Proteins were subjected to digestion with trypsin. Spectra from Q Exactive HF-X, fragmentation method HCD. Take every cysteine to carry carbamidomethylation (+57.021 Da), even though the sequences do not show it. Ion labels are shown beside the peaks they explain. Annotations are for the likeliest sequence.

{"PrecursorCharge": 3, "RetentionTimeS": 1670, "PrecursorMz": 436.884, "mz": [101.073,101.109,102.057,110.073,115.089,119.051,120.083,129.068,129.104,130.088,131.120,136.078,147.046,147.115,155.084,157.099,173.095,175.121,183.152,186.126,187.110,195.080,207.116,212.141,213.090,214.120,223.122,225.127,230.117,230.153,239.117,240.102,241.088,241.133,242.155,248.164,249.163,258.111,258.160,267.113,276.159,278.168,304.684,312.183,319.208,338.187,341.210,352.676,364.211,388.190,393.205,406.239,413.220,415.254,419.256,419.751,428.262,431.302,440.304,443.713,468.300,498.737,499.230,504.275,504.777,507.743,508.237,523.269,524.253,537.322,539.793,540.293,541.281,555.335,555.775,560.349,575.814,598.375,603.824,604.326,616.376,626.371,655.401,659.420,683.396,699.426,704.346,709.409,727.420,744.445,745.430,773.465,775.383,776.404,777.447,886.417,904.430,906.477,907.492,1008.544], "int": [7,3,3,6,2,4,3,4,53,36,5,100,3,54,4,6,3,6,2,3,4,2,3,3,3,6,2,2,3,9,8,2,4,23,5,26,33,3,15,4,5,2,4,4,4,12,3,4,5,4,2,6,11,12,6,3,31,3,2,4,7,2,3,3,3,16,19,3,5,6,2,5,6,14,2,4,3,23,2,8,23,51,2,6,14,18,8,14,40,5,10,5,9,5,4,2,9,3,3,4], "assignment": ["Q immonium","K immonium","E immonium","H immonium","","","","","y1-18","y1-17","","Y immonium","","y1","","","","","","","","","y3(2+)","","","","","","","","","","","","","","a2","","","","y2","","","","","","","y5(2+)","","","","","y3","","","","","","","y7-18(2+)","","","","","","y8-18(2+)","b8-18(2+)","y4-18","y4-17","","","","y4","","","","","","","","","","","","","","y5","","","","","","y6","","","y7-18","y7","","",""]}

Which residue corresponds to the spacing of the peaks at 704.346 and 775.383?
That is a gap of 71.037, so it matches alanine (A) (residue mass 71.037).

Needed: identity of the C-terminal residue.
That is lysine (K).

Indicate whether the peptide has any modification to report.
The answer is no.

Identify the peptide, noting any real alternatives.
YLQEAYQHEK
Estimated confidence: 99%

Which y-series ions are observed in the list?
y1, y2, y3, y4, y5, y6 and y7.

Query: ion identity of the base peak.
m/z 136.078 corresponds to Y immonium, i.e. the immonium ion of tyrosine.